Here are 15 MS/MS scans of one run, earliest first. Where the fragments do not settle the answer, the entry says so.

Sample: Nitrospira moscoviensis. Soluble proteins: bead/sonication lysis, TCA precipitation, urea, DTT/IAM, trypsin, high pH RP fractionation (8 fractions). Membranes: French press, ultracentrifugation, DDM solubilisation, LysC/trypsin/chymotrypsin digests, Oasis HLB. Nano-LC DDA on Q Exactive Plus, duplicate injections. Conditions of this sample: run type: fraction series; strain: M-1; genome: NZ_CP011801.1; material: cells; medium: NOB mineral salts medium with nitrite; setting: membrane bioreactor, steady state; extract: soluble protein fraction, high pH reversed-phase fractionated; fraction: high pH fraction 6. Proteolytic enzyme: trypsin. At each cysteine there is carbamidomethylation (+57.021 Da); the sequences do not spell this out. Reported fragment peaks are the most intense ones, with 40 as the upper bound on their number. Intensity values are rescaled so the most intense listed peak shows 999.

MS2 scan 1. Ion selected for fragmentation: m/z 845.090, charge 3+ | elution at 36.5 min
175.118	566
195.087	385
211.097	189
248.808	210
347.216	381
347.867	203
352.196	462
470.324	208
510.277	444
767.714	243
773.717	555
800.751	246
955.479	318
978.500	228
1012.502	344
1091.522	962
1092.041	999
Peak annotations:
- y1, 175.118
- internal-HG, 195.087
- y5(2+), 347.216
- b3, 352.196
- y8(2+), 510.277
- y21(3+), 773.717
- y16(2+), 955.479
- y18(2+), 1012.502
- y20(2+), 1091.522
Proposed peptide: TLHGTGGPGYFLSPEPNDRPHKR [fairly high]
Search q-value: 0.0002
Species: Nitrospira moscoviensis

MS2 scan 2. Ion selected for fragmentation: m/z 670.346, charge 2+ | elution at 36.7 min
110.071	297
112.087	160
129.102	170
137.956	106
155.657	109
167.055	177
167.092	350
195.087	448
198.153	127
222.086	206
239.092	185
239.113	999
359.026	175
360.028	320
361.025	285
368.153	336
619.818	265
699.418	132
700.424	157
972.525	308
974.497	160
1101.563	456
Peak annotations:
- imm(H), 110.071
- imm(R-17), 112.087
- y1-18, 129.102
- b2, 239.113
- b3, 368.153
- y9(2+), 619.818
- y5, 699.418
- y7, 972.525
- y8, 1101.563
Proposed peptide: THESWWRPIK [fairly high]
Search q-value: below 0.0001
Species: Nitrospira moscoviensis

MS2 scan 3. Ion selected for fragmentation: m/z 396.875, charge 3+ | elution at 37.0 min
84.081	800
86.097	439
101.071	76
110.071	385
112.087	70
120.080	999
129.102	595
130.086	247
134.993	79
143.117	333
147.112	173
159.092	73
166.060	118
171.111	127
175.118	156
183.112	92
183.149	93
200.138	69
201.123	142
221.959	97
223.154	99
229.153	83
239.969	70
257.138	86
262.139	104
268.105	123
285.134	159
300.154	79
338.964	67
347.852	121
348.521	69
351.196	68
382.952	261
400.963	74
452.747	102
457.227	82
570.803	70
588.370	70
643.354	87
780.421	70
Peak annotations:
- imm(K-17), 84.081
- imm(L/I), 86.097
- imm(H), 110.071
- imm(R-17), 112.087
- imm(F), 120.080
- y1-18, 129.102
- y1-17, 130.086
- y1, 147.112
- a2, 257.138
- y2, 262.139
- b2, 285.134
- y8(3+), 347.852
- b5(2+), 351.196
- y7(2+), 452.747
- b6-18, 780.421
Proposed peptide: FHIRFPEDK [high]
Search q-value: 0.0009
Species: Nitrospira moscoviensis

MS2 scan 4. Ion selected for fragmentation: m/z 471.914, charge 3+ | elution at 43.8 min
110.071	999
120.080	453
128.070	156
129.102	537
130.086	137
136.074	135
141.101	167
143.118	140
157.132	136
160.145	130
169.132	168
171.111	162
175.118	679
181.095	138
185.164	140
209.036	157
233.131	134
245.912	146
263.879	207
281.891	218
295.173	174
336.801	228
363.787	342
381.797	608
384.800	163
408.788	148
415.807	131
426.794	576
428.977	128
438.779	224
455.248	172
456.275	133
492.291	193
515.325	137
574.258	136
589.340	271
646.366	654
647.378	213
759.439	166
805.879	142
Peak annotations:
- imm(H), 110.071
- imm(F), 120.080
- y1, 175.118
- a2, 233.131
- y5(2+), 295.173
- y4, 492.291
- y5, 589.340
- y6, 646.366
- y7, 759.439
Proposed peptide: M(ox)LEQHIGPAVFR [fairly high]
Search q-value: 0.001
Species: Nitrospira moscoviensis

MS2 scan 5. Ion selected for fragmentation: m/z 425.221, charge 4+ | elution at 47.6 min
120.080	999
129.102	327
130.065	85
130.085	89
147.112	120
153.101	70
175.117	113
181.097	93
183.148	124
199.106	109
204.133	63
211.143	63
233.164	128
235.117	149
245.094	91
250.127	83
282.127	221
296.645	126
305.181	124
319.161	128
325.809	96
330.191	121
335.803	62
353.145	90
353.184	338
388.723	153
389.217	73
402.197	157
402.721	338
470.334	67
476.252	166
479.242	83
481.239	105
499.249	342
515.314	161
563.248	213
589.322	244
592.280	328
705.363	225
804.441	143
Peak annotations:
- imm(F), 120.080
- y1-18, 129.102
- y1-17, 130.085
- y1, 147.112
- internal-LP-28, 183.148
- internal-LP, 211.143
- internal-PM(ox), 245.094
- y5-64(2+), 250.127
- y5(2+), 282.127
- b6(2+), 296.645
- y3, 319.161
- b7(2+), 353.184
- y4-64, 402.197
- b8(2+), 402.721
- b9(2+), 476.252
- y5-64, 499.249
- y5, 563.248
- b6, 592.280
- b7, 705.363
- b8, 804.441
Proposed peptide: KGPDGHLVFALPM(ox)GDK [fairly high]
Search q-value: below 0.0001
Species: Nitrospira moscoviensis

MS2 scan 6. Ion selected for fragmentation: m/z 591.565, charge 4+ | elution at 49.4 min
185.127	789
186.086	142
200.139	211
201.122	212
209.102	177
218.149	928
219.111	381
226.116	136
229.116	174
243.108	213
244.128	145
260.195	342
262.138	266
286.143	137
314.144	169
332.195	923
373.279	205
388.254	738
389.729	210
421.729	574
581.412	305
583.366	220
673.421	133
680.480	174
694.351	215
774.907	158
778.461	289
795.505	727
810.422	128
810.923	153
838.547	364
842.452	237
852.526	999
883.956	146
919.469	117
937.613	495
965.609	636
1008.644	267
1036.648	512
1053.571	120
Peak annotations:
- b2, 185.127
- y2-18, 244.128
- y2, 262.138
- y6, 673.421
- y14(2+), 774.907
- y15(2+), 810.422
- y15(2+)+i, 810.923
- y16(2+), 883.956
- y17(2+), 919.469
- y9, 1053.571
Proposed peptide: AIVGANAFAHTSGIHQDGLLKDK [fairly high]
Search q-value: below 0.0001
Species: Nitrospira moscoviensis

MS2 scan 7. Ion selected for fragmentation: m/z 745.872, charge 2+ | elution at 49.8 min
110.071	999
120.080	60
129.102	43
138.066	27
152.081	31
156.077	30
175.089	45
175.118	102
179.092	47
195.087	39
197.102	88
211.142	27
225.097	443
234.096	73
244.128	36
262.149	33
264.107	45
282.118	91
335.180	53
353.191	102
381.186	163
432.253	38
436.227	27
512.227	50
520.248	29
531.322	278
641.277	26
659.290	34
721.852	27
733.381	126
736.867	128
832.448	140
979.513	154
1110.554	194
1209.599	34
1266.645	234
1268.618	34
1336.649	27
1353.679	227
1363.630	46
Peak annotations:
- imm(H), 110.071
- imm(F), 120.080
- y1, 175.118
- a2, 197.102
- b2, 225.097
- internal-SGV, 244.128
- y2, 262.149
- b3-18, 264.107
- b3, 282.118
- a4, 353.191
- b4, 381.186
- y4, 432.253
- b5, 512.227
- y5, 531.322
- b6-18, 641.277
- b6, 659.290
- y7, 733.381
- parent-18(2+), 736.867
- y8, 832.448
- y9, 979.513
- y10, 1110.554
- y12, 1266.645
- y13-17, 1336.649
- y13, 1353.679
Proposed peptide: HSGVMFVSDVAVSR [high]
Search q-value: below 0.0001
Species: Nitrospira moscoviensis

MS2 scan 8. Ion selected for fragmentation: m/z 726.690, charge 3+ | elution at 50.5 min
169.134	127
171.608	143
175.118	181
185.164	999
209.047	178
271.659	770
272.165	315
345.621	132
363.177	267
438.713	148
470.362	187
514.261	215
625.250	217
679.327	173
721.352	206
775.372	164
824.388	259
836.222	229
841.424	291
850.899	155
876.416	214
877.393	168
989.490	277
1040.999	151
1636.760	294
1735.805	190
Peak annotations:
- y1, 175.118
- y4(2+), 271.659
- b7(2+), 438.713
- b4, 514.261
- b6, 775.372
- y7-17, 824.388
- y7, 841.424
- b7, 876.416
- b8, 989.490
- b14, 1636.760
Proposed peptide: RVEEFNTIFSNPSDNRPR [fairly high]
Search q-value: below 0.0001
Species: Nitrospira moscoviensis

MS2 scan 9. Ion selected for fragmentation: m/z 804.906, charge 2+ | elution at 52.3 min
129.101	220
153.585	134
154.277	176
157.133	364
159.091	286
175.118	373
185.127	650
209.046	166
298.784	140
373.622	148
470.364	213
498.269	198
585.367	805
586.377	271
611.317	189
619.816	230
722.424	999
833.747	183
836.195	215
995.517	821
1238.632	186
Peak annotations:
- a2, 157.133
- imm(W), 159.091
- y1, 175.118
- b2, 185.127
- y9(2+), 498.269
- y5, 585.367
- y11(2+), 619.816
- y6, 722.424
- y9, 995.517
- y11, 1238.632
Proposed peptide: IAADGWSADHPILSR [fairly high]
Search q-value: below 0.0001
Species: Nitrospira moscoviensis

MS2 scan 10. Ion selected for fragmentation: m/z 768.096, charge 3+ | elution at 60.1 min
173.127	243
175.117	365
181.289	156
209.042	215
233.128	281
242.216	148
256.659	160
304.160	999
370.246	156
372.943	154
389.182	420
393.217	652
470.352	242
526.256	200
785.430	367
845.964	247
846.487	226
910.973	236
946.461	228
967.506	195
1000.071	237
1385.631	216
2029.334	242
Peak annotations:
- y1, 175.117
- y2, 304.160
- b3, 370.246
- y6(2+), 393.217
- y6, 785.430
- y15(2+), 845.964
- b18(2+), 1000.071
Proposed peptide: LKQLEHVIGLTAVDPIRDER [fairly high]
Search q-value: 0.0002
Species: Nitrospira moscoviensis

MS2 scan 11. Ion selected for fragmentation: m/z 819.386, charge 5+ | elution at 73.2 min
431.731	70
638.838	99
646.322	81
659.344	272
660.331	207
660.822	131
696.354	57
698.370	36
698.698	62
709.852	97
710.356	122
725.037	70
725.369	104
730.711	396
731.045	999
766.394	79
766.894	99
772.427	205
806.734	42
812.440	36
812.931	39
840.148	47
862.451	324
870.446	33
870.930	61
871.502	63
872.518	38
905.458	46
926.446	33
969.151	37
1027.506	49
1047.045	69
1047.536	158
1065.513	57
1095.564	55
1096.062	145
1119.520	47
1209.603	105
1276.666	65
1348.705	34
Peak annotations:
- y6(2+), 431.731
- y10(2+), 638.838
- y11(2+), 696.354
- y19(3+), 806.734
- y6, 862.451
- y13(2+), 870.930
- y14-17(2+), 926.446
- y28(3+), 1119.520
- y19(2+), 1209.603
- y10, 1276.666
Proposed peptide: GASNM(ox)FLYDSSAETGKPLTTHQWYDGTQKPWEFKR [low]

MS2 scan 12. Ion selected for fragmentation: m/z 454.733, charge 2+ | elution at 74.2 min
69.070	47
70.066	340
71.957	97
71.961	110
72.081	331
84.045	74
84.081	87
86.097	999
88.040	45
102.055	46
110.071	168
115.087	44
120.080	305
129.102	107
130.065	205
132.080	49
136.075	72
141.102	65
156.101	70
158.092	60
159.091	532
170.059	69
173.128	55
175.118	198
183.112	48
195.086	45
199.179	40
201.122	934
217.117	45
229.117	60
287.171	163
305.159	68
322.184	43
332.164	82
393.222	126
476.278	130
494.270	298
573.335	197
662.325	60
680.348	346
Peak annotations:
- imm(L/I), 86.097
- a1, 88.040
- imm(F), 120.080
- y1-17, 158.092
- imm(W), 159.091
- y1, 175.118
- a2, 201.122
- b2, 229.117
- y2-17, 305.159
- y2, 322.184
- y5-17(2+), 332.164
- y3, 393.222
- y4, 494.270
- y5, 680.348
Proposed peptide: DIWTAFR [high]
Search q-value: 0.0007
Species: Nitrospira moscoviensis

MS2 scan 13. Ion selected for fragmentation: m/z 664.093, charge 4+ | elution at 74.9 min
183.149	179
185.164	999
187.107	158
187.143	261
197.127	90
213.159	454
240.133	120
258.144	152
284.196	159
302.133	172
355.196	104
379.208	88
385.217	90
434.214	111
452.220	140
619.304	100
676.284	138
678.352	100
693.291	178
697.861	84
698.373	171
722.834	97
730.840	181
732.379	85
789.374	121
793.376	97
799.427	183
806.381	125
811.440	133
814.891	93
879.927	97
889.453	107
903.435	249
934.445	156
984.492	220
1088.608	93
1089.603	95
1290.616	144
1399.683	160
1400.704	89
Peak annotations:
- y3, 385.217
- y6, 698.373
- b13(2+), 730.840
- y7, 799.427
- b15(2+), 814.891
Proposed peptide: ADSPHSIKYEFANPALLTEALTHK [low]

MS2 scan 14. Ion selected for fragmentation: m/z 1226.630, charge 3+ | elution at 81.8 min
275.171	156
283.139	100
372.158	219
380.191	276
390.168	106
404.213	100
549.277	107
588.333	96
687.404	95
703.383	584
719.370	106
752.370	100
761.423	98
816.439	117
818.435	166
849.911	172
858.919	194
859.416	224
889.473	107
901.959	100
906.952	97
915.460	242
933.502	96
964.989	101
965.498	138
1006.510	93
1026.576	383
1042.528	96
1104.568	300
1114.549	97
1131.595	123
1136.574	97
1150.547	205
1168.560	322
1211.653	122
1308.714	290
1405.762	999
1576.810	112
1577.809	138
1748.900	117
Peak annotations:
- y3, 275.171
- internal-PGQ, 283.139
- b3-18, 372.158
- internal-PPGQ, 380.191
- b3, 390.168
- y4, 404.213
- internal-PHTVN, 549.277
- y6, 588.333
- y7, 687.404
- y14(2+), 703.383
- b13(2+), 752.370
- y8, 816.439
- b15-18(2+), 849.911
- b15(2+), 858.919
- b15(2+)+i, 859.416
- b16-17(2+), 906.952
- b16(2+), 915.460
- b17(2+), 964.989
- b17(2+)+i, 965.498
- b18-18(2+), 1006.510
- y10, 1026.576
- b19-17(2+), 1042.528
- b10-64, 1104.568
- b21(2+), 1136.574
- b10-18, 1150.547
- b10, 1168.560
- y12, 1211.653
- y13, 1308.714
- y14, 1405.762
- y16, 1576.810
- y16+i, 1577.809
- y18, 1748.900
Proposed peptide: ELM(ox)VQVHDTVPHTVNIVTAGNPPGQPIEVALEAGK at M+1 [fairly high]

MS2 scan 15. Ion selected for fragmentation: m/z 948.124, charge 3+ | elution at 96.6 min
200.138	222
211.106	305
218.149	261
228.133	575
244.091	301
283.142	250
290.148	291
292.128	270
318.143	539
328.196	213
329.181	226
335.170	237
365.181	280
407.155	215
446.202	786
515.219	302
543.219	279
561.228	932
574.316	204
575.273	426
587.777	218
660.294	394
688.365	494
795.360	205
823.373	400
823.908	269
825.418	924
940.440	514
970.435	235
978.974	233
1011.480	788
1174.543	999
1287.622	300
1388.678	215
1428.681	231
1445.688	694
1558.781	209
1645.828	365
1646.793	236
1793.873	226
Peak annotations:
- a2, 200.138
- b2-17, 211.106
- y2, 218.149
- b2, 228.133
- internal-QD, 244.091
- internal-YQ, 292.128
- internal-PGY, 318.143
- y3-18, 328.196
- y3-17, 329.181
- b4-17, 365.181
- internal-YQD, 407.155
- internal-PGYQ, 446.202
- internal-PGYQD, 561.228
- y5, 575.273
- y10(2+), 587.777
- internal-PGYQDV, 660.294
- y6, 688.365
- y7, 825.418
- y8, 940.440
- y9, 1011.480
- y10, 1174.543
- y11, 1287.622
- y12, 1388.678
- y13-17, 1428.681
- y13, 1445.688
- y14, 1558.781
- y15, 1645.828
Proposed peptide: LNPGYQDVYFSLGTLYADHLNDQAK [high]
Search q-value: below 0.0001
Species: Nitrospira moscoviensis